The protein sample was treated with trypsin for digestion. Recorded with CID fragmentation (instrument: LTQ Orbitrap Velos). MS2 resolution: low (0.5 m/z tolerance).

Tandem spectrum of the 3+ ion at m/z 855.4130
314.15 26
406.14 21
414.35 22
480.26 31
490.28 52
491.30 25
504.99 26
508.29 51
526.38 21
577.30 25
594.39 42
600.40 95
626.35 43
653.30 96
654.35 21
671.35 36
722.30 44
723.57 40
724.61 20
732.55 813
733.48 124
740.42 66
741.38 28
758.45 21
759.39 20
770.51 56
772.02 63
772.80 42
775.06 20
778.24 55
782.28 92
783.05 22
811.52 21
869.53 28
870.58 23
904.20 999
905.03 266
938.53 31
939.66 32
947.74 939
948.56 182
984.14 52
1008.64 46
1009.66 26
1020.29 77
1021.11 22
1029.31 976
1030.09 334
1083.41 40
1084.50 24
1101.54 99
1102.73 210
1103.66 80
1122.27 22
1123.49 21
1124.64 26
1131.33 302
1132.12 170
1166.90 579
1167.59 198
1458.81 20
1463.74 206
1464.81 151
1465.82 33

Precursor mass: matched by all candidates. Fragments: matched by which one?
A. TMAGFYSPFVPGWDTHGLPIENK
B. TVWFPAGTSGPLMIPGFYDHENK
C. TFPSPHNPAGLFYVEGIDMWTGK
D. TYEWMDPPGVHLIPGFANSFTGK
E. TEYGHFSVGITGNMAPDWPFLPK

Answer: A, TMAGFYSPFVPGWDTHGLPIENK. b and y ions matched in the spectrum: 18 for A, 8 for B, 2 for C, 7 for D and 2 for E.

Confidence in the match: 0.99
Ion assignments:
- 490.28: b(5)-H2O+
- 504.99: y(9)++
- 508.29: b(5)+
- 600.40: y(5)+
- 653.30: b(6)-H2O+
- 654.35: b(6)-H2O+ isotope
- 671.35: b(6)+
- 732.55: y(13)++
- 740.42: b(7)-H2O+
- 741.38: b(7)-H2O+ isotope
- 758.45: b(7)+
- 770.51: y(7)+
- 782.28: y(14)++
- 904.20: y(16)++
- 947.74: y(17)++
- 1008.64: y(9)+
- 1009.66: y(9)+ isotope
- 1029.31: y(18)++
- 1101.54: b(10)+
- 1102.73: y(19)++
- 1131.33: y(20)++
- 1166.90: y(21)++
- 1463.74: y(13)+
- 1464.81: y(13)+ isotope